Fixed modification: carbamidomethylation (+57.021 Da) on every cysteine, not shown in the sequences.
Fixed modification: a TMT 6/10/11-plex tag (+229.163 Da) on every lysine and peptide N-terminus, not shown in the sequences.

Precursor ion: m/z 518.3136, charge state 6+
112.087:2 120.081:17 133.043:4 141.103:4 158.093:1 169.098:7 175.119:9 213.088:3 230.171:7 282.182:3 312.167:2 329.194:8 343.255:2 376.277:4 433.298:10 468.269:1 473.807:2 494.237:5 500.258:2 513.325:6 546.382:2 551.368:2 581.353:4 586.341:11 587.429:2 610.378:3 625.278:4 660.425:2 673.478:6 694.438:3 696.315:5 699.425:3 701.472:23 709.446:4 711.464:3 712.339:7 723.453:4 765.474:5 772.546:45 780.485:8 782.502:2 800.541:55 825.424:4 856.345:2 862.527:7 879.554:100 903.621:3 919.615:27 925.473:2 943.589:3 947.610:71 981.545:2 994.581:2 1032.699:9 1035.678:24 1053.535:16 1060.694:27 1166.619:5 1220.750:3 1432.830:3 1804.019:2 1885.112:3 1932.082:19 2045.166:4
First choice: KNVFIIGATNRPDIIDPAILRPGR
Confidence in the match: secure, 99%
Elemental formula: C135[13C]8H240N38[15N]2O36
Error: -0.3 ppm
Bonds covered: 15 of 23
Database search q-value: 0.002
Species: Homo sapiens
Stretches of unproven order: G7-A8, T9-R11, P12-D13, I19-R21, P22-G23
Ions assigned: imm. R-NH3 = 112.087, imm. F = 120.081, internal PA-CO = 141.103, y1-NH3 = 158.093, internal PA = 169.098, y1 = 175.119, internal PD = 213.088, cleaved tag = 230.171, internal PAI = 282.182, y3-NH3 = 312.167, y3 = 329.194, y4-NH3 = 468.269, internal PAILR = 551.368, y5-NH3 = 581.353, b1 = 587.429, a2 = 673.478, y6-NH3 = 694.438, b2 = 701.472, y6 = 711.464, y7-NH3 = 765.474, a3 = 772.546, y7 = 782.502, b3 = 800.541, y8-NH3 = 862.527, y8 = 879.554, a4 = 919.615, b4 = 947.610, y9 = 994.581, a5 = 1032.699, b5 = 1060.694, y11 = 1220.750, y13 = 1432.830, y16 = 1804.019, b13 = 1885.112, y18 = 1932.082, y19 = 2045.166

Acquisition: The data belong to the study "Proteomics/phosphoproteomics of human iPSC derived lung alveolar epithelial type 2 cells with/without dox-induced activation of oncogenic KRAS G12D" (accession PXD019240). Organism(s): Homo sapiens. Sample details: strain: iPSC line with NKX2-1 GFP and SFTPC tdTomato reporters; material: iPSC-derived alveolar epithelial type 2 cells; genotype: doxycycline-inducible KRAS G12D in AAVS1; extract: whole proteome; tmt mix: doxycycline vs vehicle. Digestion: trypsin. Mass spectrometer used: Q Exactive HF-X. The peak lists were processed by MaxQuant, which moves fragments of known charge to their 1+ m/z.